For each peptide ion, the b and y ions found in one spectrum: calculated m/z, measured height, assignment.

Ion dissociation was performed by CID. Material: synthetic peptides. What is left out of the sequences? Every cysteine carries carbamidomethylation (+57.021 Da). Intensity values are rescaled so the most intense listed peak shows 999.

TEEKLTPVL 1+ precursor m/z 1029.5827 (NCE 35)
#1 328.22 ... 17 = y3
#2 360.14 ... 45 = b3
#3 429.27 ... 17 = y4
#4 488.24 ... 59 = b4
#5 542.35 ... 7 = y5
#6 601.32 ... 224 = b5
#7 670.45 ... 49 = y6
#8 702.37 ... 999 = b6
#9 799.42 ... 134 = b7
#10 799.49 ... 134 = y7
#11 898.49 ... 240 = b8
#12 928.53 ... 12 = y8

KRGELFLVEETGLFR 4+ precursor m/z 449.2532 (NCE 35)
#1 143.11 ... 13 = b2(2+)
#2 161.60 ... 4 = y2(2+)
#3 175.12 ... 44 = y1
#4 195.46 ... 4 = b5(3+)
#5 218.14 ... 27 = y3(2+)
#6 236.14 ... 10 = b4(2+)
#7 246.65 ... 76 = y4(2+)
#8 282.17 ... 1 = b7(3+)
#9 285.20 ... 7 = b2
#10 292.68 ... 51 = b5(2+)
#11 297.17 ... 227 = y5(2+)
#12 315.20 ... 39 = b8(3+)
#13 322.19 ... 454 = y2
#14 342.22 ... 17 = b3
#15 358.21 ... 136 = b9(3+)
#16 361.70 ... 57 = y6(2+)
#17 366.21 ... 124 = b6(2+)
#18 401.22 ... 171 = b10(3+)
#19 422.76 ... 434 = b7(2+)
#20 434.91 ... 999 = b11(3+)
#21 435.27 ... 999 = y3
#22 453.91 ... 66 = b12(3+)
#23 471.27 ... 23 = b4
#24 472.29 ... 663 = b8(2+)
#25 475.75 ... 2 = y8(2+)
#26 492.29 ... 713 = y4
#27 532.29 ... 5 = y9(2+)
#28 536.81 ... 343 = b9(2+)
#29 540.63 ... 9 = b14(3+)
#30 584.35 ... 35 = b5
#31 593.34 ... 157 = y5
#32 601.33 ... 457 = b10(2+)
#33 605.83 ... 3 = y10(2+)
#34 651.86 ... 183 = b11(2+)
#35 662.37 ... 51 = y11(2+)
#36 680.37 ... 302 = b12(2+)
#37 722.38 ... 41 = y6
#38 731.42 ... 16 = b6
#39 736.91 ... 24 = b13(2+)
#40 810.44 ... 1 = b14(2+)
#41 833.45 ... 144 = y14(2+)
#42 844.50 ... 6 = b7
#43 851.43 ... 5 = y7
#44 943.57 ... 2 = b8
#45 950.49 ... 1 = y8
#46 1072.61 ... 1 = b9
#47 1210.65 ... 1 = y10

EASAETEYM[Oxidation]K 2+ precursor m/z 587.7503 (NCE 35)
#1 201.09 ... 73 = b2
#2 288.12 ... 103 = b3
#3 294.15 ... 70 = y2
#4 344.15 ... 1 = y5(2+)
#5 359.16 ... 34 = b4
#6 408.68 ... 12 = y6(2+)
#7 444.19 ... 44 = y7(2+)
#8 457.21 ... 272 = y3
#9 487.71 ... 350 = y8(2+)
#10 488.20 ... 350 = b5
#11 523.23 ... 51 = y9(2+)
#12 687.30 ... 999 = y5
#13 718.29 ... 29 = b7
#14 816.34 ... 485 = y6
#15 881.35 ... 17 = b8
#16 887.38 ... 126 = y7
#17 974.41 ... 216 = y8
#18 1028.39 ... 39 = b9
#19 1045.45 ... 9 = y9

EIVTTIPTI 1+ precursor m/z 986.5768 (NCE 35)
#1 330.20 ... 48 = y3
#2 342.20 ... 25 = b3
#3 443.25 ... 70 = b4
#4 443.29 ... 70 = y4
#5 544.30 ... 109 = b5
#6 544.33 ... 109 = y5
#7 645.38 ... 24 = y6
#8 657.38 ... 999 = b6
#9 744.45 ... 20 = y7
#10 754.43 ... 21 = b7
#11 855.48 ... 26 = b8

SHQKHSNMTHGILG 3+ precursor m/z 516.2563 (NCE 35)
#1 177.08 ... 1 = b3(2+)
#2 189.12 ... 91 = y2
#3 225.10 ... 47 = b2
#4 241.13 ... 1 = b4(2+)
#5 248.65 ... 1 = y5(2+)
#6 299.17 ... 2 = y6(2+)
#7 302.21 ... 7 = y3
#8 309.66 ... 12 = b5(2+)
#9 353.16 ... 23 = b3
#10 353.17 ... 23 = b6(2+)
#11 359.23 ... 8 = y4
#12 410.20 ... 20 = b7(2+)
#13 465.23 ... 16 = y9(2+)
#14 475.72 ... 18 = b8(2+)
#15 481.25 ... 24 = b4
#16 526.24 ... 4 = b9(2+)
#17 533.76 ... 23 = y10(2+)
#18 594.77 ... 97 = b10(2+)
#19 597.34 ... 10 = y6
#20 597.81 ... 24 = y11(2+)
#21 618.31 ... 19 = b5
#22 623.28 ... 320 = b11(2+)
#23 661.84 ... 103 = y12(2+)
#24 679.82 ... 999 = b12(2+)
#25 705.34 ... 1 = b6
#26 728.38 ... 14 = y7
#27 730.36 ... 4 = y13(2+)
#28 736.36 ... 35 = b13(2+)
#29 819.39 ... 3 = b7
#30 842.42 ... 8 = y8
#31 929.45 ... 10 = y9
#32 950.43 ... 1 = b8
#33 1051.47 ... 1 = b9
#34 1066.51 ... 3 = y10

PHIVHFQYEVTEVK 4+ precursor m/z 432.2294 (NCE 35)
#1 147.11 ... 15 = y1
#2 188.12 ... 3 = y3(2+)
#3 195.45 ... 1 = b5(3+)
#4 224.14 ... 1 = b4(2+)
#5 235.12 ... 41 = b2
#6 238.64 ... 157 = y4(2+)
#7 244.47 ... 4 = b6(3+)
#8 246.18 ... 70 = y2
#9 287.16 ... 6 = b7(3+)
#10 288.17 ... 117 = y5(2+)
#11 292.67 ... 46 = b5(2+)
#12 341.51 ... 12 = b8(3+)
#13 348.20 ... 11 = b3
#14 352.69 ... 9 = y6(2+)
#15 366.20 ... 15 = b6(2+)
#16 375.22 ... 334 = y3
#17 384.53 ... 571 = b9(3+)
#18 417.55 ... 243 = b10(3+)
#19 427.22 ... 2 = y10(3+)
#20 430.23 ... 1 = b7(2+)
#21 447.27 ... 6 = b4
#22 451.23 ... 151 = b11(3+)
#23 460.24 ... 3 = y11(3+)
#24 476.27 ... 697 = y4
#25 494.25 ... 13 = b12(3+)
#26 497.93 ... 23 = y12(3+)
#27 511.76 ... 414 = b8(2+)
#28 527.27 ... 31 = b13(3+)
#29 543.62 ... 4 = y13(3+)
#30 571.79 ... 3 = y9(2+)
#31 575.34 ... 308 = y5
#32 576.29 ... 999 = b9(2+)
#33 584.33 ... 24 = b5
#34 625.82 ... 357 = b10(2+)
#35 640.32 ... 3 = y10(2+)
#36 676.34 ... 14 = b11(2+)
#37 704.38 ... 17 = y6
#38 731.40 ... 11 = b6
#39 740.86 ... 10 = b12(2+)
#40 746.40 ... 1 = y12(2+)
#41 790.40 ... 1 = b13(2+)
#42 859.46 ... 1 = b7

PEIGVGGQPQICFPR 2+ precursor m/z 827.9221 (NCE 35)
#1 272.17 ... 40 = y2
#2 340.19 ... 67 = b3
#3 397.21 ... 47 = b4
#4 419.24 ... 66 = y3
#5 459.24 ... 6 = y7(2+)
#6 496.28 ... 105 = b5
#7 523.27 ... 6 = y8(2+)
#8 553.30 ... 20 = b6
#9 579.27 ... 200 = y4
#10 580.29 ... 37 = y10(2+)
#11 610.32 ... 18 = b7
#12 658.33 ... 18 = y12(2+)
#13 692.35 ... 86 = y5
#14 714.87 ... 239 = y13(2+)
#15 738.38 ... 321 = b8
#16 779.40 ... 9 = y14(2+)
#17 820.41 ... 19 = y6
#18 835.43 ... 6 = b9
#19 917.47 ... 999 = y7
#20 963.49 ... 42 = b10
#21 1045.52 ... 84 = y8
#22 1076.57 ... 107 = b11
#23 1102.55 ... 208 = y9
#24 1159.57 ... 669 = y10
#25 1236.60 ... 57 = b12
#26 1258.64 ... 73 = y11
#27 1315.66 ... 175 = y12
#28 1383.67 ... 64 = b13
#29 1428.74 ... 35 = y13
#30 1480.73 ... 8 = b14
#31 1557.78 ... 2 = y14

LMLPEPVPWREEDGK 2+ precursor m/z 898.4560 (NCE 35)
#1 319.16 ... 46 = y3
#2 358.22 ... 43 = b3
#3 448.20 ... 28 = y4
#4 455.27 ... 9 = b4
#5 460.22 ... 2 = y7(2+)
#6 508.74 ... 121 = y8(2+)
#7 558.28 ... 6 = y9(2+)
#8 577.25 ... 25 = y5
#9 584.31 ... 57 = b5
#10 606.80 ... 293 = y10(2+)
#11 610.34 ... 5 = b10(2+)
#12 671.33 ... 39 = y11(2+)
#13 674.86 ... 30 = b11(2+)
#14 681.36 ... 13 = b6
#15 719.85 ... 999 = y12(2+)
#16 733.35 ... 68 = y6
#17 739.38 ... 7 = b12(2+)
#18 776.39 ... 449 = y13(2+)
#19 780.43 ... 146 = b7
#20 796.89 ... 30 = b13(2+)
#21 825.40 ... 17 = b14(2+)
#22 841.91 ... 77 = y14(2+)
#23 877.49 ... 22 = b8
#24 919.43 ... 25 = y7
#25 1016.48 ... 901 = y8
#26 1063.56 ... 17 = b9
#27 1115.55 ... 36 = y9
#28 1212.60 ... 761 = y10
#29 1219.67 ... 32 = b10
#30 1341.64 ... 53 = y11
#31 1348.71 ... 91 = b11
#32 1438.70 ... 471 = y12
#33 1477.75 ... 96 = b12
#34 1551.78 ... 29 = y13
#35 1592.78 ... 311 = b13
#36 1649.80 ... 23 = b14
#37 1682.82 ... 1 = y14

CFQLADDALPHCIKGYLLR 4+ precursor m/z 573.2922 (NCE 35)
#1 175.12 ... 19 = y1
#2 201.15 ... 27 = y3(2+)
#3 250.49 ... 4 = y6(3+)
#4 288.19 ... 13 = y7(3+)
#5 288.20 ... 13 = y2
#6 308.11 ... 54 = b2
#7 311.19 ... 17 = y5(2+)
#8 341.53 ... 13 = y8(3+)
#9 375.24 ... 18 = y6(2+)
#10 387.22 ... 43 = y9(3+)
#11 401.29 ... 44 = y3
#12 419.57 ... 332 = y10(3+)
#13 436.16 ... 85 = b3
#14 457.26 ... 93 = y11(3+)
#15 480.94 ... 146 = y12(3+)
#16 549.25 ... 80 = b4
#17 557.63 ... 152 = y14(3+)
#18 564.35 ... 330 = y4
#19 580.32 ... 33 = y9(2+)
#20 581.31 ... 65 = y15(3+)
#21 619.00 ... 258 = y16(3+)
#22 620.29 ... 136 = b5
#23 621.37 ... 90 = y5
#24 628.85 ... 999 = y10(2+)
#25 630.63 ... 66 = b16(3+)
#26 661.69 ... 191 = y17(3+)
#27 668.32 ... 68 = b17(3+)
#28 685.39 ... 123 = y11(2+)
#29 710.71 ... 64 = y18(3+)
#30 714.81 ... 78 = b12(2+)
#31 720.91 ... 94 = y12(2+)
#32 735.31 ... 78 = b6
#33 749.47 ... 35 = y6
#34 771.35 ... 26 = b13(2+)
#35 778.42 ... 109 = y13(2+)
#36 835.94 ... 117 = y14(2+)
#37 850.34 ... 69 = b7
#38 862.55 ... 16 = y7
#39 863.91 ... 3 = b15(2+)
#40 871.46 ... 70 = y15(2+)
#41 921.38 ... 196 = b8
#42 928.00 ... 10 = y16(2+)
#43 945.44 ... 8 = b16(2+)
#44 1001.98 ... 2 = b17(2+)
#45 1022.58 ... 16 = y8
#46 1034.46 ... 15 = b9
#47 1058.52 ... 6 = b18(2+)
#48 1256.69 ... 1 = y10
#49 1369.78 ... 1 = y11

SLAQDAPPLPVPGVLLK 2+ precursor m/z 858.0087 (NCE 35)
#1 260.20 ... 2 = y2
#2 272.16 ... 4 = b3
#3 373.28 ... 23 = y3
#4 400.22 ... 10 = b4
#5 472.35 ... 9 = y4
#6 515.25 ... 28 = b5
#7 516.84 ... 12 = y10(2+)
#8 529.37 ... 2 = y5
#9 565.37 ... 101 = y11(2+)
#10 586.28 ... 189 = b6
#11 600.89 ... 8 = y12(2+)
#12 626.42 ... 218 = y6
#13 683.34 ... 26 = b7
#14 722.43 ... 63 = y14(2+)
#15 725.49 ... 23 = y7
#16 780.39 ... 21 = b8
#17 814.49 ... 59 = y16(2+)
#18 822.54 ... 142 = y8
#19 893.47 ... 68 = b9
#20 935.63 ... 5 = y9
#21 990.53 ... 5 = b10
#22 1032.68 ... 84 = y10
#23 1089.59 ... 155 = b11
#24 1129.73 ... 999 = y11
#25 1186.65 ... 5 = b12
#26 1200.77 ... 79 = y12
#27 1315.80 ... 30 = y13
#28 1342.74 ... 25 = b14
#29 1443.86 ... 4 = y14
#30 1568.90 ... 18 = b16